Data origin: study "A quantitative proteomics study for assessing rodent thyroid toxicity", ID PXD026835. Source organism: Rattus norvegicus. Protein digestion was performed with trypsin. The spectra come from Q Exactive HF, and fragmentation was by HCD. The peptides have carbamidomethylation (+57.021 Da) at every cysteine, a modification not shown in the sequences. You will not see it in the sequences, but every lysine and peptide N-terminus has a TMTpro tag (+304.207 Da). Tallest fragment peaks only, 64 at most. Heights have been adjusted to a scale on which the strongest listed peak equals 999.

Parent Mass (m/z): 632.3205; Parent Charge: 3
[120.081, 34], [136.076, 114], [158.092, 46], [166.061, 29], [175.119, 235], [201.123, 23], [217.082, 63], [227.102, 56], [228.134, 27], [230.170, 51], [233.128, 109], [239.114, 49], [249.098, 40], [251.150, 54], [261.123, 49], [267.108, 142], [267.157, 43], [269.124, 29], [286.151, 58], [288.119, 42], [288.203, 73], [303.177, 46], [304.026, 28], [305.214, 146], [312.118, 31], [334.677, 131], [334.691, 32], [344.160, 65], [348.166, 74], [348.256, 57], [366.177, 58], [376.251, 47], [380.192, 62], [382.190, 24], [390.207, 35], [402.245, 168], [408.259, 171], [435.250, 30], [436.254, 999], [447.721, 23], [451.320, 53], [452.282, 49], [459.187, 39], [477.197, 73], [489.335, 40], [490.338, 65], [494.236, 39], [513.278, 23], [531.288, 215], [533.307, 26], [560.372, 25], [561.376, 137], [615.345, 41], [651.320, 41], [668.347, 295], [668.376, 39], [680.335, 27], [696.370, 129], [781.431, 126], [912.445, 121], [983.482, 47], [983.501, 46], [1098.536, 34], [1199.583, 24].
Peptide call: MPYTDAMIHEVQR
Reliability: 0.99
Other possibilities: nothing close
Chemical formula: C76[13C]7H132N20[15N]2O24S2 | Mass error: -0.3 ppm | Intensity explained: 78% | Bond coverage: 12 of 12 | Precursor neutral mass: 1893.940 Da
Peaks accounted for: Imm-Y = 136.076, y1-NH3+ = 158.092, y1+ = 175.119, TD internal = 217.082, VQ internal = 228.134, PY-CO internal = 233.128, HE-CO internal = 239.114, HE-H2O internal = 249.098, IH internal = 251.150, PY internal = 261.123, HE internal = 267.108, y2-NH3+ = 286.151, TDA internal = 288.119, y2+ = 303.177, whole tag = 305.214, y5++ = 334.677, HEV-H2O internal = 348.166, HEV internal = 366.177, IHE internal = 380.192, MIH internal = 382.190, y3+ = 402.245, a1+ = 408.259, b1+ = 436.254, PYTD internal = 477.197, HEVQ internal = 494.236, y4-H2O+ = 513.278, y4+ = 531.288, b2+ = 533.307, y5-NH3+ = 651.320, y5+ = 668.347, a3+ = 668.376, b3+ = 696.370, y6+ = 781.431, b5+ = 912.445, b6+ = 983.482, y8+ = 983.501, y9+ = 1098.536, y10+ = 1199.583